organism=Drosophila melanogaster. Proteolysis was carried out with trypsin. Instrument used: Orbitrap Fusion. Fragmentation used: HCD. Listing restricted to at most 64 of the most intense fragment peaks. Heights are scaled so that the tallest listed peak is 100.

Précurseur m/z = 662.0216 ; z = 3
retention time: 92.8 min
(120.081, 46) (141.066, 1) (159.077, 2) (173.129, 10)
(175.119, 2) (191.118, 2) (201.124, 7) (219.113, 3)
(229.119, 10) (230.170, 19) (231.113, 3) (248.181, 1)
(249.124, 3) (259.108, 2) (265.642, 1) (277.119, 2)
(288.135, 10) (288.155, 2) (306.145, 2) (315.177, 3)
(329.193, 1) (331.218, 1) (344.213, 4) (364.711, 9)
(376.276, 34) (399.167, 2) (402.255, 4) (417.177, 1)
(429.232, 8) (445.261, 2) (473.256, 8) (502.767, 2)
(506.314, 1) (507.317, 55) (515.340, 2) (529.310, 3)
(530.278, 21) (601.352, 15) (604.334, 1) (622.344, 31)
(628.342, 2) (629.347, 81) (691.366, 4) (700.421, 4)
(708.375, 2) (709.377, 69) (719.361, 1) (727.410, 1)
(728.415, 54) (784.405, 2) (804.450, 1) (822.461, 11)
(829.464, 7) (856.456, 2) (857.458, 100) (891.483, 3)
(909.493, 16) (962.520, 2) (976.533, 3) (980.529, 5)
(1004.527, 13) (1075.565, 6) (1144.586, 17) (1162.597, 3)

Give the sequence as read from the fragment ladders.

The precursor is at m/z 662.0216, its charge is 3+, and its neutral mass is 1983.043 Da.

Reading the y ions from the C-terminus, with water plus a proton (19.018) as the start:
y1 376.276: +357.258 = K(+229.16)
y2 507.317: +131.041 = M
y3 622.344: +115.027 = D
y4 709.377: +87.033 = S
y5 822.461: +113.084 = L/I
y6 909.493: +87.032 = S
y7 980.529: +71.036 = A
End of the y ladder to MH+: 1003.52 = a gap, not read here

Take a proton (1.007) as the start and read the b series from the N-terminus:
b1 344.213: +343.206 = N with the terminal +229.16
b2 473.256: +129.043 = E
b3 530.278: +57.022 = G
b4 629.347: +99.069 = V
b5 728.415: +99.068 = V
b6 857.458: +129.043 = E
b7 1004.527: +147.069 = F
b8 1075.565: +71.038 = A
b9 1162.597: +87.032 = S

Spectrum assigned to [TMT6plex]-NEGVVEFASLSDMK[TMT6plex] (calc. 1983.039 Da). The mass differences alone cannot distinguish L from I.

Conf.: confident, 99%
Peak labels: 120.081 (F immonium) | 141.066 (internal AS-H2O) | 159.077 (internal AS) | 173.129 (internal SL-CO) | 191.118 (internal FA-CO) | 201.124 (internal SL) | 219.113 (internal FA) | 229.119 (internal VE) | 230.170 (tag ion) | 249.124 (internal EF-CO) | 259.108 (internal EF-H2O) | 277.119 (internal EF) | 288.135 (internal FAS-H2O) | 288.155 (internal SLS) | 306.145 (internal FAS) | 344.213 (b1) | 376.276 (y1) | 445.261 (a2) | 473.256 (b2) | 507.317 (y2) | 530.278 (b3) | 601.352 (a4) | 604.334 (y3-H2O) | 622.344 (y3) | 629.347 (b4) | 691.366 (y4-H2O) | 700.421 (a5) | 709.377 (y4) | 728.415 (b5) | 804.450 (y5-H2O) | 822.461 (y5) | 829.464 (a6) | 857.458 (b6) | 891.483 (y6-H2O) | 909.493 (y6) | 962.520 (y7-H2O) | 976.533 (a7) | 980.529 (y7) | 1004.527 (b7) | 1075.565 (b8) | 1144.586 (b9-H2O) | 1162.597 (b9)